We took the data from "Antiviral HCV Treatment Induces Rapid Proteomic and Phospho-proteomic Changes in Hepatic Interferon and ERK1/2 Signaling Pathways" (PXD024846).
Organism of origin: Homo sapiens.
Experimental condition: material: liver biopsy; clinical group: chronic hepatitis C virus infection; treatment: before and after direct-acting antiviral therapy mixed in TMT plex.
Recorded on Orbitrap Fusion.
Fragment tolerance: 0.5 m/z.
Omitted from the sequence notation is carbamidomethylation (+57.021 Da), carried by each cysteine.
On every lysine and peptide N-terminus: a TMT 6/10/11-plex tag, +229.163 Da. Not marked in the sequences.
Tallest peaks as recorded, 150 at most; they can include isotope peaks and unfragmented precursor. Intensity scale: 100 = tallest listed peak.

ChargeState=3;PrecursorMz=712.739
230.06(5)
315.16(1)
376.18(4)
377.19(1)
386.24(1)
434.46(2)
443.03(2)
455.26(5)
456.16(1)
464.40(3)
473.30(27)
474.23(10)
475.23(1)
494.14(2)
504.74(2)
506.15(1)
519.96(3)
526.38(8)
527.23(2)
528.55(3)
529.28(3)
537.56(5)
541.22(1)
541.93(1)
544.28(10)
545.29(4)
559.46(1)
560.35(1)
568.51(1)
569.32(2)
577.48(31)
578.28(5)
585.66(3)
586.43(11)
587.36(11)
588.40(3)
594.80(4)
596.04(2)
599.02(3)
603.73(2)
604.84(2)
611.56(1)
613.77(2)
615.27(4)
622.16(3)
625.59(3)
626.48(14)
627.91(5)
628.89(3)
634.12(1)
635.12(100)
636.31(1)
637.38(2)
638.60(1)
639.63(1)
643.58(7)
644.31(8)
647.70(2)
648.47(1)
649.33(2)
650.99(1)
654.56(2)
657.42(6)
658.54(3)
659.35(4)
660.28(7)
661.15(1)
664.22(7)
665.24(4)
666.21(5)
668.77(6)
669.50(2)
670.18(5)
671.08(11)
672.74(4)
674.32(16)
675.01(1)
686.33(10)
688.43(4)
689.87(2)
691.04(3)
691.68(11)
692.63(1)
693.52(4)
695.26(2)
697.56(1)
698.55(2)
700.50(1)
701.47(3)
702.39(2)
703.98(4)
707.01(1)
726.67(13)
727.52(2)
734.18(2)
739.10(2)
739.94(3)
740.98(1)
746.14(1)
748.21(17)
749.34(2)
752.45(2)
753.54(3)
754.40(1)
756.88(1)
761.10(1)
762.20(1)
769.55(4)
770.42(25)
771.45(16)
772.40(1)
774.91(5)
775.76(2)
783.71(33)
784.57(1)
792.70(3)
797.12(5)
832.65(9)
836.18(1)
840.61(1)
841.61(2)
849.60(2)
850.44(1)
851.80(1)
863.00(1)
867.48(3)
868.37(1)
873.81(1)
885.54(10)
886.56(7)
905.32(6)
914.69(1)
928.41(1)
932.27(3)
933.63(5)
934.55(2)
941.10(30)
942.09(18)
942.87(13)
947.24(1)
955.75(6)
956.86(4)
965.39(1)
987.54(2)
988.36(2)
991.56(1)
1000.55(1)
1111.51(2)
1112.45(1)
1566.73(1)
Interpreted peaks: 635.12 = b7-H3PO4++, 783.71 = b10-H3PO4++, 577.48 = b6-H3PO4++, 473.30 = y2, 770.42 = y5, 748.21 = b9-H3PO4++, 626.48 = b6++, 726.67 = y10++ or y11-H3PO4++, 587.36 = b1, 691.68 = b8-H3PO4++, 544.28 = y3, 474.23 = y2 isotope, 885.54 = y6, 832.65 = b10++, 526.38 = y3-H2O, 657.42 = y4, 797.12 = b9++, 545.29 = y3 isotope, 376.18 = y1, 867.48 = y6-H2O, 519.96 = b5-H3PO4++, 588.40 = b1 isotope, 527.23 = y3-H2O isotope, 868.37 = y6-H2O isotope
First choice: KPS[Phospho]REDDLLAPK
Certainty: almost certain
Other candidates: nothing close
Molecular formula: C83[13C]12H162N20[15N]3O29P | Backbone bonds with an ion: 7 of 11 | Source protein: Carbohydrate-responsive element-binding protein (MLXIPL, Q9NP71) | Residues whose order the peaks leave open: P2-D6